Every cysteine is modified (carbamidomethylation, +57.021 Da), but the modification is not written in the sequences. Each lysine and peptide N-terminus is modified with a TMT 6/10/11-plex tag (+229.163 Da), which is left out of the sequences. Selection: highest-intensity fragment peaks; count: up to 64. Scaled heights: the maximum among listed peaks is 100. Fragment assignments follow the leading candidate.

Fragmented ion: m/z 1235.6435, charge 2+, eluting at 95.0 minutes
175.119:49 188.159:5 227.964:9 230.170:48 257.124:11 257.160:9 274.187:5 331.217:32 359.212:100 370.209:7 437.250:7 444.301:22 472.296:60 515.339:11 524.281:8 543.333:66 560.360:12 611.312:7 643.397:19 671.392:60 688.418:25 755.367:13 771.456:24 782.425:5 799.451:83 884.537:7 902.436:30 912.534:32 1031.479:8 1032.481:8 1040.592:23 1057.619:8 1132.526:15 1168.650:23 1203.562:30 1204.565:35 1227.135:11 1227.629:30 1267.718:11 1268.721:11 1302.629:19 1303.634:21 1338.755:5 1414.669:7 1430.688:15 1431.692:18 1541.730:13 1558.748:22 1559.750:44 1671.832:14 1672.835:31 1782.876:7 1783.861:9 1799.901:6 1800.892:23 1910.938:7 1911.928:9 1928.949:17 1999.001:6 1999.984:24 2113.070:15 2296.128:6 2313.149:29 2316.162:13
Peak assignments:
175.12: y1
230.17: tag ion
257.12: int(QQ)
257.16: y2-NH3
274.19: y2
331.22: a1
359.21: b1
370.21: int(QQI)
437.25: y3
444.30: a2
472.30: b2
515.34: a3
524.28: y4
543.33: b3
611.31: y5
643.40: a4
671.39: b4
755.37: y7
771.46: a5
782.43: b5-NH3
799.45: b5
884.54: a6
902.44: y8
912.53: b6
1031.48: y9
1032.48: y9+i
1040.59: b7
1132.53: y10
1168.65: b8
1203.56: y11
1204.57: y11+i
1227.14: precursor-NH3^2
1227.63: precursor-NH3^2+i
1267.72: b9
1268.72: b9+i
1302.63: y12
1303.63: y12+i
1338.76: b10
1430.69: y13
1431.69: y13+i
1541.73: y14-NH3
1558.75: y14
1671.83: y15
1782.88: y16-NH3
1799.90: y16
1910.94: y17-NH3
1911.93: y17-NH3+i
1999.00: y18
Best candidate: ELAQQIQQVATEFGSSSYVR (0.99)
Calculated monoisotopic mass: 2469.2703 Da
Backbone bonds with an ion: 18 of 19
Precursor neutral mass: 2469.272 Da

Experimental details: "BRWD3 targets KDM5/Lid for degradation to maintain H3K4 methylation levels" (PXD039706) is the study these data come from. Taxonomy: Drosophila melanogaster. Recorded for this sample: material: embryos; time: 18-24 h after egg laying; extract: anti-HA immunoprecipitation; mixed conditions: BRWD3-HA IP and Oregon-R control IP, 3 replicates each. Proteolytic enzyme: trypsin. The instrument in this experiment was Orbitrap Fusion; ions were fragmented by HCD.